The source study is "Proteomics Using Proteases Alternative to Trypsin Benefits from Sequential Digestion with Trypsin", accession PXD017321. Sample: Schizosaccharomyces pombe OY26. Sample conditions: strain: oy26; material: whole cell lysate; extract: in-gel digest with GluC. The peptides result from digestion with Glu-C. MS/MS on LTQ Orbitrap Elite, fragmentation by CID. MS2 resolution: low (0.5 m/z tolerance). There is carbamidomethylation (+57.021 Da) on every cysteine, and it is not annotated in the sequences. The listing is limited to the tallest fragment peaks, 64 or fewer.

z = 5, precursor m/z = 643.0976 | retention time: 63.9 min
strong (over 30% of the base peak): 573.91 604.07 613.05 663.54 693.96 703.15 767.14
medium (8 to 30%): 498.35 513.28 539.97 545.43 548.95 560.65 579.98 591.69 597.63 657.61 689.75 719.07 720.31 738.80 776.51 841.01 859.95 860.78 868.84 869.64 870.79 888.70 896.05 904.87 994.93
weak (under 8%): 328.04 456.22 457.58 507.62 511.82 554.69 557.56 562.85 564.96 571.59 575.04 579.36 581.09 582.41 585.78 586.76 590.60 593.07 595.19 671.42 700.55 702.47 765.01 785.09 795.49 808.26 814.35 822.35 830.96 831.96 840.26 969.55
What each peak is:
- 671.42: y6
- 808.26: y7 +H
- 545.43: y10²⁺ +PLA
- 703.15: y13²⁺ +EEG
- 767.14: y15²⁺ +GA
- 830.96: y16²⁺ +Q
- 888.70: y17²⁺ +D
- 663.54: y19³⁺ +PD
- 498.35: b9²⁺
- 548.95: b10²⁺ +T
- 613.05: b11²⁺ +Q
- 719.07: b13²⁺ +PD
- 776.51: b14²⁺ +D
- 868.84: b16²⁺ +QG
- 579.98: b16³⁺
- 904.87: b17²⁺ +A
- 859.95: b16-H2O²⁺
ID: AKKYQTAGFTQPDDQGAEEGPLAHADDHVD
Probability: 90%
PTMs: none
Mass error: +0.8 ppm
Share of listed intensity explained: 48%
Observed mass: 3210.452 Da